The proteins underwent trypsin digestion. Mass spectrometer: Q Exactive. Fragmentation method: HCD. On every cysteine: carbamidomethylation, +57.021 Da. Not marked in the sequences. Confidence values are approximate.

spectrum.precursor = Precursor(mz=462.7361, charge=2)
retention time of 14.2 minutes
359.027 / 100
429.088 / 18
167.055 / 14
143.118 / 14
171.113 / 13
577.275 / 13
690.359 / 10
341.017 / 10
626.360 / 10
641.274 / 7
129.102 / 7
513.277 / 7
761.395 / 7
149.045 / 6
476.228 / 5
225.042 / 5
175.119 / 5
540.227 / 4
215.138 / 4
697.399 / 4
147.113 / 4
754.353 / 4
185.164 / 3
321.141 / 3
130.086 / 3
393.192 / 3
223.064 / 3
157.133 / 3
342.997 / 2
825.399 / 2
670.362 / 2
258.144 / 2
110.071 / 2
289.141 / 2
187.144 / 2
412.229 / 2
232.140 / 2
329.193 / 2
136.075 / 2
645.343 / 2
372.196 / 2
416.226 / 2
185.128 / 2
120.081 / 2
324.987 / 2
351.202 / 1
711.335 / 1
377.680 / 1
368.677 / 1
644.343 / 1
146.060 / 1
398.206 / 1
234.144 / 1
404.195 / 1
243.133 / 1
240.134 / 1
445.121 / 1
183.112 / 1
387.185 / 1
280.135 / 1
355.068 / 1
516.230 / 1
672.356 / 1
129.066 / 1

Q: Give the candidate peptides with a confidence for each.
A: VALTM[Oxidation]AM[Oxidation]R
Probability correct: 99%

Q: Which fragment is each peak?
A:
ion	m/z
a2	143.118
b2	171.113
y1	175.119
y5-CH4SO²⁺	289.141
y5²⁺	321.141
y3-CH4SO	329.193
y6-H2O²⁺	368.677
y6²⁺	377.680
y3	393.192
y7-H2O²⁺	404.195
y4-CH4SO	476.228
y4	540.227
y5-CH4SO	577.275
y5	641.274
y6-CH4SO	690.359
y6	754.353
y7-CH4SO	761.395
y7	825.399

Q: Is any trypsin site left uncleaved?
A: Count: 0.

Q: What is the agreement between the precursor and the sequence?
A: Using the theoretical m/z of 462.7357, one obtains an error of +0.9 ppm.